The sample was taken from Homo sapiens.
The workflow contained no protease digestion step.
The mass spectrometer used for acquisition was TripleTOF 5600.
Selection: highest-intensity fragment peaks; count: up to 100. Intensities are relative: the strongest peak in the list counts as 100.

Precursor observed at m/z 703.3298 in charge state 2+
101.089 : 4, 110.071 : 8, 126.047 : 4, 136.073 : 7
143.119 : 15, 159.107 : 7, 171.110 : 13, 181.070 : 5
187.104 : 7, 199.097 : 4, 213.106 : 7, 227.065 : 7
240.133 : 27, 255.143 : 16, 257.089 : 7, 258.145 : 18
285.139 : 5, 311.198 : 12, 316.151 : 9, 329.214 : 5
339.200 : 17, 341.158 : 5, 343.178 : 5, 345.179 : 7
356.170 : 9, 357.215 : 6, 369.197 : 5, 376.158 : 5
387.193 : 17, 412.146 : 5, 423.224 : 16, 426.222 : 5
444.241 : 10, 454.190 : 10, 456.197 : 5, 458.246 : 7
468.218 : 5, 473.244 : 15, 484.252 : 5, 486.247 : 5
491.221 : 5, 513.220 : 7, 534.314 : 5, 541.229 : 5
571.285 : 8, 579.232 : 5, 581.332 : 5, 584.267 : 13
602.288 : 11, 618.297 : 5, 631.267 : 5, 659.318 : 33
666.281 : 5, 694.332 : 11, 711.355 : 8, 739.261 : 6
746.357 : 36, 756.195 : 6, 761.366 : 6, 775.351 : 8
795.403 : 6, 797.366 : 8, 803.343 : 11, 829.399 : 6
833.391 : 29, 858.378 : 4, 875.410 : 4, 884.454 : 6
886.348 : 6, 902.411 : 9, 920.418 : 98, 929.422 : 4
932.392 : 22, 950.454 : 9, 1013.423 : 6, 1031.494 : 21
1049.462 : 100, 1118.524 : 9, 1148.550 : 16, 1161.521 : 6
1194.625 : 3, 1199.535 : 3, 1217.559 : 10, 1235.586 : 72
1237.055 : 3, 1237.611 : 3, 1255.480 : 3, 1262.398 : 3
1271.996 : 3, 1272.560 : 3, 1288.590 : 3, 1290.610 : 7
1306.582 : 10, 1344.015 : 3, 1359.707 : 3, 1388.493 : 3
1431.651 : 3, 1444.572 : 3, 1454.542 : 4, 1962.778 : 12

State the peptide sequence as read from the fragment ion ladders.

Given a precursor m/z of 703.3298 and a charge of 2+, the neutral mass equals 1404.645 Da.

y ladder, read from the C-terminal end, beginning with water plus a proton (19.018):
y2 255.143: +236.125 = a mass that would fit H + V
y4 473.244: +218.101 = a mass that would fit A + F
y5 602.288: +129.044 = E
y6 659.318: +57.030 = G
y7 746.357: +87.039 = S
y8 833.391: +87.034 = S
y9 920.418: +87.027 = S
y10 1049.462: +129.044 = E
y11 1148.550: +99.088 = V
y12 1235.586: +87.036 = S
Last y ion to whole peptide (MH+): 170.07 = unidentified residues

The b series goes from the N-terminus, and its starting value is a proton (1.007):
b2 171.110: +170.103 = a mass that would fit A + V, or G + L/I
b3 258.145: +87.035 = S
b4 357.215: +99.070 = V
b5 486.247: +129.032 = E
b? 1288.590: +802.343 = unidentified residues
From the final b ion to the full peptide (MH+, water subtracted): 99.05 = V

Joining the ladders at b 1288.590 and y 255.143: 137.07 = H

Sequence with mass gaps: (170.103 Da)SVESSSGE(218.101 Da)HV.

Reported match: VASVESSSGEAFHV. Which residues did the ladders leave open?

- VA: calculated 170.106, observed 170.103
- AF: calculated 218.106, observed 218.101
The whole peptide comes to 1404.652 Da, against 1404.645 measured.

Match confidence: confident, 99%
Annotation: 1049.462 (y10); 920.418 (y9); 1235.586 (y12); 746.357 (y7); 659.318 (y6); 833.391 (y8); 240.133 (b3-H2O); 258.145 (b3); 387.193 (int ASVE); 339.200 (b4-H2O); 1148.550 (y11); 255.143 (y2); 143.119 (a2); 473.244 (y4); 171.110 (b2); 584.267 (y5-H2O); 694.332 (p-H2O²⁺); 602.288 (y5); 1306.582 (y13); 1217.559 (y12-H2O); 316.151 (int SVE); 902.411 (y9-H2O); 356.170 (int AFH); 110.071 (H immonium); 357.215 (b4); 618.297 (y12²⁺); 486.247 (b5); 285.139 (int FH); 1288.590 (b13)